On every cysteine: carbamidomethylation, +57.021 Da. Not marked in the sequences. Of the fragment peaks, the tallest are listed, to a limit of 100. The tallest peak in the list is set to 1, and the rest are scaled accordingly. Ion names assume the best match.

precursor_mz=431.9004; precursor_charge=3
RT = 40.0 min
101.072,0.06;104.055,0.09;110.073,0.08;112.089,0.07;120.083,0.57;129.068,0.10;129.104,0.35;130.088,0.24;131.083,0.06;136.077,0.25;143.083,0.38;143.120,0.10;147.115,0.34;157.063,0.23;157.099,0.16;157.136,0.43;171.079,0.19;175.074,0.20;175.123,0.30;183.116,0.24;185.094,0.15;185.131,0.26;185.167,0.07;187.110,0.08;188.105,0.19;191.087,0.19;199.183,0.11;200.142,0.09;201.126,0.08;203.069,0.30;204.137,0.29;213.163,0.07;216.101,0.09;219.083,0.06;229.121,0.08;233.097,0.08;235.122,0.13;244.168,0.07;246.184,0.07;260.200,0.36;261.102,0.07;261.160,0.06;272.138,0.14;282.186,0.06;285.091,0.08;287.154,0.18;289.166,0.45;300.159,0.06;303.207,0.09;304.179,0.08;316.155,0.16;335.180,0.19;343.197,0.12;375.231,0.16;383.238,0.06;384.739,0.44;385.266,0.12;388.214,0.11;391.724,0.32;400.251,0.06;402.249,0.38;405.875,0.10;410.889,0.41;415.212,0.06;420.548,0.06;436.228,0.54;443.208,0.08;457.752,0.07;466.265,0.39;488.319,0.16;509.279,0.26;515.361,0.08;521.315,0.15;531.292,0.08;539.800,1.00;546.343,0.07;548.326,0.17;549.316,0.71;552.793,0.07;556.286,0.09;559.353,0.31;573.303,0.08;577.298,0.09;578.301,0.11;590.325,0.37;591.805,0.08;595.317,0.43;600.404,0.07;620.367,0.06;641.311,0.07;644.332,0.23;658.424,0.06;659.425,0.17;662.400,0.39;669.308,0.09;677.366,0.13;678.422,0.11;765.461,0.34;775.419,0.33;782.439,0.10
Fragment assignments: immonium R-NH3 = 112.089 | immonium F = 120.083 | y(1) = 175.123 | a(2) = 188.105 | b(2) = 216.101 | y(2)-NH3 = 272.138 | y(2) = 289.166 | a(3) = 335.180 | y(6)^2 = 388.214 | y(3) = 402.249 | y(7)-NH3^2 = 457.752 | y(7)^2 = 466.265 | y(8)^2 = 539.800 | y(4) = 549.316 | y(9)^2 = 590.325 | y(6) = 775.419
First choice: NTFRPEFINR
Estimated probability: 99%
Modifications: none; Elemental formula: C58H88N18O16; Theoretical neutral mass: 1292.6626 Da; Mass error: +13.0 ppm; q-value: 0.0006; Measured neutral mass: 1292.679 Da; Order taken from the database: P5-E6

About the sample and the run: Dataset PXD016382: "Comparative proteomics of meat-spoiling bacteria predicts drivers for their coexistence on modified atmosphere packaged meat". Conditions of this sample: material: bacterial cells; medium: meat simulation medium; time: exponential growth phase. Digest: trypsin. Tandem mass spectra were obtained on Q Exactive HF-X by means of HCD fragmentation.